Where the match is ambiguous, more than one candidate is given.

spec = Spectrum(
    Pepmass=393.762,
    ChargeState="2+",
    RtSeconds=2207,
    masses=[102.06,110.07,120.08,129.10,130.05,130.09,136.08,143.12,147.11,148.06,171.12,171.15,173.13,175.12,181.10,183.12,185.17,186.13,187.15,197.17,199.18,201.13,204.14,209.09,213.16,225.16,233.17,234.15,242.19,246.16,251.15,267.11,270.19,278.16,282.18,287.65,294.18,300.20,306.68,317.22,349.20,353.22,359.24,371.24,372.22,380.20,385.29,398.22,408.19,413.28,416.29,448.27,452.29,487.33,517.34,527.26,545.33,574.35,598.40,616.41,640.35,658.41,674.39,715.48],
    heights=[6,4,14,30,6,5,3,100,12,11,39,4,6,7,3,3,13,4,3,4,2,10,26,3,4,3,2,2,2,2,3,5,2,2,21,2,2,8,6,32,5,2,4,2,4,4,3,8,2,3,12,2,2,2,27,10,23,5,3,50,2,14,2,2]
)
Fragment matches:
143.12 → a2
616.41 → y6
171.12 → b2
317.22 → y3
129.10 → y1-H2O
517.34 → y5
204.14 → y2
185.17 → internal VI-CO
416.29 → y4
147.11 → y1
201.13 → internal VT
300.20 → y3-NH3
173.13 → internal VT-CO
130.09 → y1-NH3
186.13 → y2-H2O
213.16 → internal VI
598.40 → y6-H2O
183.12 → internal VT-H2O
413.28 → internal VTVI
353.22 → b4-H2O
371.24 → b4
270.19 → b3
452.29 → b5-H2O
242.19 → a3
715.48 → y7
Putative peptide: AVVTVIGK
Match confidence: 0.99
Modified residues: none
Calculated mass: 785.5011 Da
Explained intensity: 65%
Backbone bonds with an ion: 7 of 7
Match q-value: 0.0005

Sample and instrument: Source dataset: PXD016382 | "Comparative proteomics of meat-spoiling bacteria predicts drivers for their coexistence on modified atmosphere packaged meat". Conditions of this sample: material: bacterial cells; medium: meat simulation medium; time: exponential growth phase. Proteolytic enzyme: trypsin. Spectra were acquired by HCD fragmentation; the instrument was Q Exactive HF-X.